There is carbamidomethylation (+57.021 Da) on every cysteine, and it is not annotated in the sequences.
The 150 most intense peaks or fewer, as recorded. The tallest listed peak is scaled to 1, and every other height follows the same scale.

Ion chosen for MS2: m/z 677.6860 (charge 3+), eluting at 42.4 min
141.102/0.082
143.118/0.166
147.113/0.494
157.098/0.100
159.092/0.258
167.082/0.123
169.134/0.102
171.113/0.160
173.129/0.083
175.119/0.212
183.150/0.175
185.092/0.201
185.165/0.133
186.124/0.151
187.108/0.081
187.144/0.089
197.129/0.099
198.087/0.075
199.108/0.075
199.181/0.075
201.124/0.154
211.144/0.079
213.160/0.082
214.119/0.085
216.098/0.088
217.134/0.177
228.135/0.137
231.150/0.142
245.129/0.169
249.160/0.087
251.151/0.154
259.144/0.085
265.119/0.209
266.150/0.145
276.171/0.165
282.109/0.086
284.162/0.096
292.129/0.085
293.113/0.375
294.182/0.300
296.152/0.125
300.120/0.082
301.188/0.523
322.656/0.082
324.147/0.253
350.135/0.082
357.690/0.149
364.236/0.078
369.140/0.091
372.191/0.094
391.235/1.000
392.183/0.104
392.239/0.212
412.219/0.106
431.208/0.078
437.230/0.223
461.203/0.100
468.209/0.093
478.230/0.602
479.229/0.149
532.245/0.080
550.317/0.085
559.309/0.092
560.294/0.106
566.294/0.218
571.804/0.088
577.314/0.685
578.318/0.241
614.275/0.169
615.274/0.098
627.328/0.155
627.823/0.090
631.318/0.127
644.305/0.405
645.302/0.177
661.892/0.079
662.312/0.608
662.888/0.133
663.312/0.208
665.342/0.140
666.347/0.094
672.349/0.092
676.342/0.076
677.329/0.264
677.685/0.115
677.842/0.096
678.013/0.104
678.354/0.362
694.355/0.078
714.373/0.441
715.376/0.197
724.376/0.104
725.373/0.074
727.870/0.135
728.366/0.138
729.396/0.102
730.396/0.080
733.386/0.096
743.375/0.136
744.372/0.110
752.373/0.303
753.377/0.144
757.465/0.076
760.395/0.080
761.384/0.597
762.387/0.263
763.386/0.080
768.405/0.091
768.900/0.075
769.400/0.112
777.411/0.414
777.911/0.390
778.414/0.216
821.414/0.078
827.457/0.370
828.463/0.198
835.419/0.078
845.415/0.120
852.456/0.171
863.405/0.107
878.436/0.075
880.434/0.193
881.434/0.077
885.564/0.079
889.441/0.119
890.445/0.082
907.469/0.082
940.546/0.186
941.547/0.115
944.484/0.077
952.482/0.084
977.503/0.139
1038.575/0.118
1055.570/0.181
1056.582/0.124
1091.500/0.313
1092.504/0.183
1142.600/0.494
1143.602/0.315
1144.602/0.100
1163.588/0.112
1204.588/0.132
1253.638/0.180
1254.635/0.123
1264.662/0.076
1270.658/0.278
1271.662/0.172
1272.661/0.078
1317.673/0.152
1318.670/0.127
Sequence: KFSDPSVQSDILHWPFK - 99%
Bonds covered: 13 of 16
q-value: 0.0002
Labelled peaks: 147.11 (y1) | 157.10 (internal-PS-CO) | 159.09 (immonium W) | 167.08 (internal-PS-H2O) | 185.09 (internal-PS) | 187.11 (internal-SV) | 198.09 (internal-QS-H2O) | 216.10 (internal-QS) | 217.13 (internal-PF-CO) | 228.14 (internal-VQ) | 245.13 (internal-PF) | 251.15 (internal-LH) | 259.14 (b2-NH3) | 266.15 (internal-PSV-H2O) | 276.17 (b2) | 282.11 (internal-SDP-H2O) | 284.16 (internal-PSV) | 294.18 (y2) | 296.15 (internal-HW-CO) | 300.12 (internal-SDP) | 322.66 (b6-H2O++) | 324.15 (internal-HW) | 350.14 (internal-FSD) | 357.69 (y5++) | 364.24 (internal-ILH) | 372.19 (b7-H2O++) | 391.24 (y3) | 392.24 (y3 isotope) | 412.22 (internal-PSVQ) | 431.21 (internal-WPF) | 437.23 (internal-LHW) | 461.20 (b4-NH3) | 478.23 (b4) | 479.23 (b4 isotope) | 550.32 (internal-ILHW) | 571.80 (y9++) | 577.31 (y4) | 578.32 (y4 isotope) | 614.28 (internal-PSVQSD) | 615.27 (internal-PSVQSD isotope) | 644.31 (b6-H2O) | 662.31 (b6) | 663.31 (b6 isotope) | 677.69 (precursor+++) | 714.37 (y5) | 715.38 (y5 isotope) | 727.87 (b13++) | 728.37 (b13++ isotope) | 733.39 (a7) | 743.38 (b7-H2O) | 744.37 (b7-H2O isotope) | 761.38 (b7) | 762.39 (b7 isotope) | 763.39 (b7 2nd isotope) | 768.41 (y13-H2O++) | 768.90 (y13-H2O++ isotope) | 769.40 (y13-H2O++ 2nd isotope) | 777.41 (y13++) | 777.91 (y13++ isotope) | 778.41 (y13++ 2nd isotope) | 827.46 (y6) | 828.46 (y6 isotope) | 878.44 (y15++) | 889.44 (b8) | 890.45 (b8 isotope) | 940.55 (y7) | 941.55 (y7 isotope) | 1055.57 (y8) | 1056.58 (y8 isotope) | 1091.50 (b10) | 1092.50 (b10 isotope) | 1142.60 (y9) | 1143.60 (y9 isotope) | 1144.60 (y9 2nd isotope) | 1204.59 (b11) | 1253.64 (y10-NH3) | 1254.64 (y10-NH3 isotope) | 1270.66 (y10) | 1271.66 (y10 isotope) | 1272.66 (y10 2nd isotope) | 1317.67 (b12) | 1318.67 (b12 isotope)

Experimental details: Taxon: Arabidopsis thaliana. Conditions of this sample: strain: Columbia-0; material: germinating seeds; genotype: wild type; extract: total protein, chloroform/methanol precipitation, tryptic digest. Proteolysis was carried out with trypsin. MS/MS on Q Exactive HF, fragmentation by HCD.